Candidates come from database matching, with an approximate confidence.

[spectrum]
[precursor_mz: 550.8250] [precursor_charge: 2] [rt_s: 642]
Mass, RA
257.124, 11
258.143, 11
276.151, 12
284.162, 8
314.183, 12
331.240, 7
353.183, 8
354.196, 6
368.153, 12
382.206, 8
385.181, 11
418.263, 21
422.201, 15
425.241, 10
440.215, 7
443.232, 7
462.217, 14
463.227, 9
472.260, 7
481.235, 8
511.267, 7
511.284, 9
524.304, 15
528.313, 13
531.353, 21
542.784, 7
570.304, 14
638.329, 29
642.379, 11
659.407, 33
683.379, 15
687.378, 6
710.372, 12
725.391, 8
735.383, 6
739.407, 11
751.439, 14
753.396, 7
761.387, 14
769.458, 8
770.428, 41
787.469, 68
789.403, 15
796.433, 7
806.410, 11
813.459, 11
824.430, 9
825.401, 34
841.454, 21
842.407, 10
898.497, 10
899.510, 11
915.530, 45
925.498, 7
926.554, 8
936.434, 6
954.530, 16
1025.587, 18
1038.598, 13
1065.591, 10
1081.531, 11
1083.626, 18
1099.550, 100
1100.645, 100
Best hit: K(+57.02)QQQLSALK
Estimated probability: 0.65
Other possibilities: (+57.02)-KQQQLSALK [0.25]
The site of the modification is ambiguous.
Protein: Myosin-10 (Myh10, Q61879)
Location: 809-817
Observed mass: 1099.635 Da
Ions assigned under the best match:
331.240 y3
418.263 y4
531.353 y5
659.407 y6
787.469 y7
915.530 y8
314.183 b2
570.304 b4
683.379 b5
770.428 b6
841.454 b7
954.530 b8
642.379 y6-NH3
769.458 y7-H2O
898.497 y8-NH3
753.396 b6-NH3
824.430 b7-NH3
813.459 a7
1100.645 precursor
385.181 int QQQ

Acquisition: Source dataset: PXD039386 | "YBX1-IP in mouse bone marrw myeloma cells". The sample material stems from Mus musculus. Sample conditions: material: bone marrow myeloma cells; treatment: immunoprecipitation with anti-YBX1 antibody; extract: YBX1 immunoprecipitate, in-gel trypsin digest. The proteins had been digested by trypsin. Fragmentation was carried out by CID, with Q Exactive HF as the instrument.